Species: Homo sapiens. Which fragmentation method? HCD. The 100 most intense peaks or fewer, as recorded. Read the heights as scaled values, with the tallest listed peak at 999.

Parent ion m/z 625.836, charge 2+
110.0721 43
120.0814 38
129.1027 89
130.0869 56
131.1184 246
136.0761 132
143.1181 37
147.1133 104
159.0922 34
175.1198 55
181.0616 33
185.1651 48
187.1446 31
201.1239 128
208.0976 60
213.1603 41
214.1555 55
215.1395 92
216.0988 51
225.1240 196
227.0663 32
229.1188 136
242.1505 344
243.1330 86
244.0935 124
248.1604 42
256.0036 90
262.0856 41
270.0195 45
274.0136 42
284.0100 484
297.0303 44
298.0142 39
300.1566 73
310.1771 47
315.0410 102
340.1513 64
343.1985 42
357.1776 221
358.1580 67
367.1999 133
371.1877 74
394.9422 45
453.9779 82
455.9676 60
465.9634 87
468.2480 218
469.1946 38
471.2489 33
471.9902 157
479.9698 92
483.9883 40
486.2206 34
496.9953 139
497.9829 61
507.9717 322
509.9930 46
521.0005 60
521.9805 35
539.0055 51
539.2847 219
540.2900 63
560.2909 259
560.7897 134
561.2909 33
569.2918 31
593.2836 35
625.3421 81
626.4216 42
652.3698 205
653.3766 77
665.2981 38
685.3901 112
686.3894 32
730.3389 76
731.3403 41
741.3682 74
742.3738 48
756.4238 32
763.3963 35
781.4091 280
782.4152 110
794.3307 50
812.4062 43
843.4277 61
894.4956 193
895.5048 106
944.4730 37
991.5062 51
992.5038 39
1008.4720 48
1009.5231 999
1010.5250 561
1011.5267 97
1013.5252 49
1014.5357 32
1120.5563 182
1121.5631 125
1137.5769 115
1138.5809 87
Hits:
1. IQDLELATGYK (confidence 99%)
Modified residues: none; Elemental formula: C56H91N13O19; Theoretical neutral mass: 1249.6554 Da; From protein: Interleukin-27 receptor subunit alpha (IL27RA, Q6UWB1); Residues: 193-203; Taxon: Homo sapiens; Measured neutral mass: 1249.657 Da; Order not fixed by the main ion series: none
Fragment ions: y1 147.11 | y2 310.18 | y3 367.20 | y4 468.25 | y5 539.28 | y6 652.37 | y7 781.41 | y8 894.50 | y9 1009.52 | y10 1137.58 | y10++ 569.29 | b2 242.15 | b3 357.18 | y1-H2O 129.10 | y1-NH3 130.09 | y7-H2O 763.40 | y9-H2O 991.51 | y10-NH3 1120.56 | y10-H2O++ 560.29 | b2-NH3 225.12 | b3-NH3 340.15 | a2 214.16 | internal DL-CO 201.12 | internal LE-CO 215.14 | internal QD-CO 216.10 | internal DL 229.12 | internal LE 243.13 | internal QD 244.09 | internal LATG 343.20 | internal DLEL 471.25 | internal QDLE 486.22 | Y immonium 136.08 | y5 iso1 540.29 | y10-H2O++ iso1 560.79 | y10-H2O++ iso2 561.29 | y6 iso1 653.38 | y7 iso1 782.42 | y8 iso1 895.50 | y9-H2O iso1 992.50 | y9 iso1 1010.53 | y9 iso2 1011.53 | y10-NH3 iso1 1121.56 | y10 iso1 1138.58